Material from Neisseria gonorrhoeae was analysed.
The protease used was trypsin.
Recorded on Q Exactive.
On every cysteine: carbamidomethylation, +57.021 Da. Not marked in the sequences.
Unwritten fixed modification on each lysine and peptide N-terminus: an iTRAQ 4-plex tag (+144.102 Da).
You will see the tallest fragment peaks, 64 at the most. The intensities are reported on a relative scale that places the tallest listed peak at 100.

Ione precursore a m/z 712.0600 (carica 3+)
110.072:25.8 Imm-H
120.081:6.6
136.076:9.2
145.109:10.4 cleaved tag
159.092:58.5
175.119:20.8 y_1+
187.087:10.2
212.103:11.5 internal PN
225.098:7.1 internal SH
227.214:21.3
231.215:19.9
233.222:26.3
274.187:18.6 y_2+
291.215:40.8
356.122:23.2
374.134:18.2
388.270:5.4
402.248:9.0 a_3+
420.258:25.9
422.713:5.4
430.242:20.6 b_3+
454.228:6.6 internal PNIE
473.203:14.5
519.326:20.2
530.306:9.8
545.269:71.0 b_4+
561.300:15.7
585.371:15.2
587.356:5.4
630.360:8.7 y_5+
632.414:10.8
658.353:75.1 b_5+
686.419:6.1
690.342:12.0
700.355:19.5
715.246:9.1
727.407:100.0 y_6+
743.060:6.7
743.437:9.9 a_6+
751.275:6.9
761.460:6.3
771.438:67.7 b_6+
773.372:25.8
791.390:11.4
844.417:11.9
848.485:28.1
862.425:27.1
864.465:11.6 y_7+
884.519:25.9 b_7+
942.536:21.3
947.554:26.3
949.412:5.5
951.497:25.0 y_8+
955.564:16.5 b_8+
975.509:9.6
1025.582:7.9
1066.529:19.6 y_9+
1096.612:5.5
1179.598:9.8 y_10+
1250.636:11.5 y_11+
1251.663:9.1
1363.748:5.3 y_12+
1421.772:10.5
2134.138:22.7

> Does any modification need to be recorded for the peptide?
No.

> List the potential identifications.
GLDDLLLALDSHPNIEVR
Confidence: very high
Competing matches: none found
Further peaks fit a co-eluting peptide: TISDETALAM(+15.99)GLIENLQR [z=3] - y_4+ 530.306, b_4+ 561.300, b_5+ 690.342, b_6+ 791.390, b_7+ 862.425, y_8+ 942.536, b_8+ 975.509